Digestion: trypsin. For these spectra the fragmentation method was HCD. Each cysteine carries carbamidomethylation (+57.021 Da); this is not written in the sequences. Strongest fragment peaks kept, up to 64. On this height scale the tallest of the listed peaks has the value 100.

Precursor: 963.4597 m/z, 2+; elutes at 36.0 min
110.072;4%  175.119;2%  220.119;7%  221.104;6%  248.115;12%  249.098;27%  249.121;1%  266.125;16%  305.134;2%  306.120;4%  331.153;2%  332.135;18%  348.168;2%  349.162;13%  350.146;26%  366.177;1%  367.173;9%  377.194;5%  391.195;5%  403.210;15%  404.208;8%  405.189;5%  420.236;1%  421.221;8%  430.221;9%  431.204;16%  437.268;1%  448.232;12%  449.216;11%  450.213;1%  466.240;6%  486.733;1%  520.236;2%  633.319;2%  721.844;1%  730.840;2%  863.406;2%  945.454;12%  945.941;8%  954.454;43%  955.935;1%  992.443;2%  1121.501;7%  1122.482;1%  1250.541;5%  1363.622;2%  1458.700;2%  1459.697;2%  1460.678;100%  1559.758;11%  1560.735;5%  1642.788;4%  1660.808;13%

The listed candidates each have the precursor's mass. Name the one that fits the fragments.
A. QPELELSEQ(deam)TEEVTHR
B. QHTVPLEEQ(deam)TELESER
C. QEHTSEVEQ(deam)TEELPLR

B fits best.

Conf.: 99%
Fragment assignments: 175.119 is y1, 391.195 is y3, 520.236 is y4, 633.319 is y5, 863.406 is y7, 992.443 is y8, 1121.501 is y9, 1250.541 is y10, 1363.622 is y11, 1460.678 is y12, 730.840 is y12^2+, 1559.758 is y13, 1660.808 is y14, 266.125 is b2, 367.173 is b3, 466.240 is b4, 721.844 is y12-18^2+, 1642.788 is y14-18, 248.115 is b2-18, 249.098 is b2-17, 349.162 is b3-18, 350.146 is b3-17, 448.232 is b4-18, 449.216 is b4-17, 954.454 is precursor-18^2+, 110.072 is imm H